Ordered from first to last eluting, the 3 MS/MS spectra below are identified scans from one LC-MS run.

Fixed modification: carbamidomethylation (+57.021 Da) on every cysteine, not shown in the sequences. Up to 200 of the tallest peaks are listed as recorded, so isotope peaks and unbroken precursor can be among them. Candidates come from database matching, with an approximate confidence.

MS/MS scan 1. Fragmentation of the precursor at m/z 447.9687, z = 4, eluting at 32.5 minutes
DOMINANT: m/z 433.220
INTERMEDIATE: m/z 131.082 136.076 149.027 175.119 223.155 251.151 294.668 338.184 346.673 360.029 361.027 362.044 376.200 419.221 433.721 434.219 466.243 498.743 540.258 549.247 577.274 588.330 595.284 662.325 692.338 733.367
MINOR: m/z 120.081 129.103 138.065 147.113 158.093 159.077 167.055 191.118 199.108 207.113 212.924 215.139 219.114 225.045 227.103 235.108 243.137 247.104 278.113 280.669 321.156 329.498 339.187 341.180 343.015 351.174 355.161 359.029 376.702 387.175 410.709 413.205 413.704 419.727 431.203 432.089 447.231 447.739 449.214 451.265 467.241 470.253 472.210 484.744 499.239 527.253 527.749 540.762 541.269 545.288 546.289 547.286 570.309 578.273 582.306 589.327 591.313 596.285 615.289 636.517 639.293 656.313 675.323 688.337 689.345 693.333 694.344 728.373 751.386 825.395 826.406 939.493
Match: HLVTHYNMTPEQYR, probability 0.99
Precursor mass error: +2.4 ppm
Intensity explained: 54%
Measured neutral mass: 1787.846 Da
Residues the ladder does not order: V3-T4
Fragment assignments:
mz,ion
136.076,Imm-Y
158.093,y1-NH3
175.119,y1
199.108,internal TP
223.155,a2
227.103,internal PE
251.151,b2
278.113,internal YN
294.668,b5(2+)
321.156,y2-NH3
338.184,y2
339.187,y2 iso1
346.673,y5(2+)
355.161,internal PEQ
376.200,b6(2+)
376.702,b6(2+) iso1
413.704,y13(4+)
433.220,b7(2+)
433.721,b7(2+) iso1
434.219,b7(2+) iso2
451.265,b4
466.243,y3
498.743,b8(2+)
540.258,b9-H2O(2+)
540.762,b9-H2O(2+) iso1
541.269,b9-H2O(2+) iso2
570.309,b5-H2O
577.274,y4-H2O
578.273,y4-H2O iso1
588.330,b5
595.284,y4
596.285,y4 iso1
692.338,y5
751.386,b6

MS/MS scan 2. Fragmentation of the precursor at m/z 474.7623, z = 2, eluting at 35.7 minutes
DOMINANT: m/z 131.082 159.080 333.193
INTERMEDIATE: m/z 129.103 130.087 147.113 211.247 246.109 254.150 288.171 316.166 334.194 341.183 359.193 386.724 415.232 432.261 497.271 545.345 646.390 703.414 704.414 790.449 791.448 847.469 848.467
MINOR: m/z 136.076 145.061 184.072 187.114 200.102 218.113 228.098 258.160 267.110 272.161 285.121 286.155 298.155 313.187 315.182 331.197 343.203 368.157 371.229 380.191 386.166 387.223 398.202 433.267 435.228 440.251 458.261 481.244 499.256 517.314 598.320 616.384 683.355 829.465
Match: TGSGTIVWK, probability 0.99
Precursor mass error: +2.5 ppm
Intensity explained: 73%
Measured neutral mass: 947.510 Da
Residues the ladder does not order: none
Fragment assignments:
mz,ion
129.103,y1-H2O
130.087,y1-NH3
131.082,a2
145.061,internal GS
147.113,y1
218.113,a3
228.098,b3-H2O
246.109,b3
254.150,internal GTI-H2O
258.160,internal VW-CO
272.161,internal GTI
285.121,b4-H2O
286.155,internal VW
315.182,y2-H2O
316.166,y2-NH3
333.193,y2
334.194,y2 iso1
343.203,y6-H2O(2+)
359.193,internal SGTI
371.229,internal GTIV
386.166,b5-H2O
386.724,y7-H2O(2+)
387.223,y7-H2O(2+) iso1
415.232,y3-NH3
432.261,y3
433.267,y3 iso1
499.256,b6-H2O
545.345,y4
598.320,b7-H2O
646.390,y5
703.414,y6
704.414,y6 iso1
790.449,y7
791.448,y7 iso1
829.465,y8-H2O
847.469,y8
848.467,y8 iso1

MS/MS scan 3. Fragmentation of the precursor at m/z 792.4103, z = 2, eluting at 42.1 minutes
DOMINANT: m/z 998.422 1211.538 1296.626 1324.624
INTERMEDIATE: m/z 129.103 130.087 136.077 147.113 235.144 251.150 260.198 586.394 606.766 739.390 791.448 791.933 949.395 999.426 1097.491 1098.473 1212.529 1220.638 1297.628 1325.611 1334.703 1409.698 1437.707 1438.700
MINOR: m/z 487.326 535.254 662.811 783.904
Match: VYYDRDADVNLIK, probability 0.90
Precursor mass error: +4.4 ppm
Intensity explained: 73%
Measured neutral mass: 1582.806 Da
Residues the ladder does not order: V1-D8
Fragment assignments:
mz,ion
129.103,y1-H2O
130.087,y1-NH3
136.077,Imm-Y
147.113,y1
235.144,a2
260.198,y2
487.326,y4
586.394,y5
662.811,b11(2+)
783.904,precursor-NH3(2+)
998.422,b8
999.426,b8 iso1
1097.491,b9
1211.538,b10
1296.626,a11
1297.628,a11 iso1
1324.624,b11
1437.707,b12
1438.700,b12 iso1

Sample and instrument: Origin (species): Brucella abortus. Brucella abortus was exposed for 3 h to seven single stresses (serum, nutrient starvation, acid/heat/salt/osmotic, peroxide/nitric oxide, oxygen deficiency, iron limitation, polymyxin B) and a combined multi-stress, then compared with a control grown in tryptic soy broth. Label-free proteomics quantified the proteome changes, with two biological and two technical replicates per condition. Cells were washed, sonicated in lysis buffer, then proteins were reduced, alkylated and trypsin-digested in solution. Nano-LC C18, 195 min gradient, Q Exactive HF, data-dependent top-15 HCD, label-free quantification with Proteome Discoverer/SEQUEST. Protease for the digest: trypsin.